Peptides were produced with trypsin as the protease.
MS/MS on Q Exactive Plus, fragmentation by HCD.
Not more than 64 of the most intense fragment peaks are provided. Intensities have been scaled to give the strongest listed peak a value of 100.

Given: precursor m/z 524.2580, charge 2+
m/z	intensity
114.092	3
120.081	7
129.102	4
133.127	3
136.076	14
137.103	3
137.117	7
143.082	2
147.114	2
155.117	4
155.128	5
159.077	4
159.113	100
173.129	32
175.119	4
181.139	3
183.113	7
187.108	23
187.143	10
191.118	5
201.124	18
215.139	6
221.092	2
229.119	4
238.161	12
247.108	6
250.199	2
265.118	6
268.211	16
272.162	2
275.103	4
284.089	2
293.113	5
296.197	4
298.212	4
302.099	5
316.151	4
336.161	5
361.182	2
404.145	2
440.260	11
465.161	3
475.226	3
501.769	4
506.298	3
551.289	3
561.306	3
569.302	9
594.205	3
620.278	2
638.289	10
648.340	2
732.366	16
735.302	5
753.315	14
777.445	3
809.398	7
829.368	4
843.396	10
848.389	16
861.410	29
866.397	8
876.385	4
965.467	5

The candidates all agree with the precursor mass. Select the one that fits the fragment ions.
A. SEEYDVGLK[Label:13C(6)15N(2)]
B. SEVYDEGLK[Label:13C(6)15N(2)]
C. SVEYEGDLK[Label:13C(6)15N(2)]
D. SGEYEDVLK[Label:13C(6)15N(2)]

C

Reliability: 0.99
Fragment matches:
136.076	immonium Y
137.117	y1-18
155.128	y1
159.113	a2
187.108	b2
201.124	int. VE-28
229.119	int. VE
250.199	y2-18
265.118	int. EY-28
268.211	y2
275.103	int. EY-18
284.089	int. EGD-18
293.113	int. EY
302.099	int. EGD
316.151	b3
440.260	y4
465.161	int. YEGD
551.289	y5-18
569.302	y5
732.366	y6
843.396	y7-18
861.410	y7